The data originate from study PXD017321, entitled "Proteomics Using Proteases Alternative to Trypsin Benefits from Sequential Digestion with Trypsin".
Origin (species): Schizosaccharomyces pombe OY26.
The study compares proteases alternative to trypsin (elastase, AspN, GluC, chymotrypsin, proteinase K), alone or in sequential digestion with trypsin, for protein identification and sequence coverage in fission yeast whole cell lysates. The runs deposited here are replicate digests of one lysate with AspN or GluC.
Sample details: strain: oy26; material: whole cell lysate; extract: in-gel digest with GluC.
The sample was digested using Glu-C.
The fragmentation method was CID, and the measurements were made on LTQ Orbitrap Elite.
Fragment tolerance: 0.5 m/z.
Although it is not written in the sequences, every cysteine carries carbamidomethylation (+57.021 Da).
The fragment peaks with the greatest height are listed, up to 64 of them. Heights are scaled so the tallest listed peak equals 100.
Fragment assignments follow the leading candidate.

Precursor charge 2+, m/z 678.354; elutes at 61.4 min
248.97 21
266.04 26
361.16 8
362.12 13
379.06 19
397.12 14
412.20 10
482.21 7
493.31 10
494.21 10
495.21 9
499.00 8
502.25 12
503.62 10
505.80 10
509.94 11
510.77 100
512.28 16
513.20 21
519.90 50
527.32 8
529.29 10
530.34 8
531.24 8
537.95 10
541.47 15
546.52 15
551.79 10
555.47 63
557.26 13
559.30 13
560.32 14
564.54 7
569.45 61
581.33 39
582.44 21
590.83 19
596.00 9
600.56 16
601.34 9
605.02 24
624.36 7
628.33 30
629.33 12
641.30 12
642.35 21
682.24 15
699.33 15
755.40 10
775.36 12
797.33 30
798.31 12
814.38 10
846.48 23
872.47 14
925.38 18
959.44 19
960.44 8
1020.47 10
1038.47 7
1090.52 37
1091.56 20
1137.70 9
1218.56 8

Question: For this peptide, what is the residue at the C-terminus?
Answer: E = glutamate.

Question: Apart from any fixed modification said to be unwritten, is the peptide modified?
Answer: Modifications to report: none.

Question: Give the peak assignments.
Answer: {"b_2-NH3": 248.97, "b_2": 266.04, "b_3-H2O": 379.06, "b_3": 397.12, "a_4": 482.21, "b_9(2+)": 519.90, "y_5": 559.30, "b_10(2+)": 569.45, "b_5": 581.33, "b_6": 682.24, "y_7": 775.36, "b_7": 797.33, "b_7+i": 798.31, "y_8": 846.48, "b_8": 925.38, "y_9": 959.44, "y_9+i": 960.44, "b_9-H2O": 1020.47, "b_9": 1038.47, "y_10": 1090.52, "y_10+i": 1091.56, "y_11": 1218.56}

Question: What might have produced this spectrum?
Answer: HQMIATDKLVAE
Confidence: 0.99

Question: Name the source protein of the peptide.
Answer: Heat shock protein homolog pss1 (pss1, O59838), residues 564 to 575.

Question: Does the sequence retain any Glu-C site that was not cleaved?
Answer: Missed sites: 0.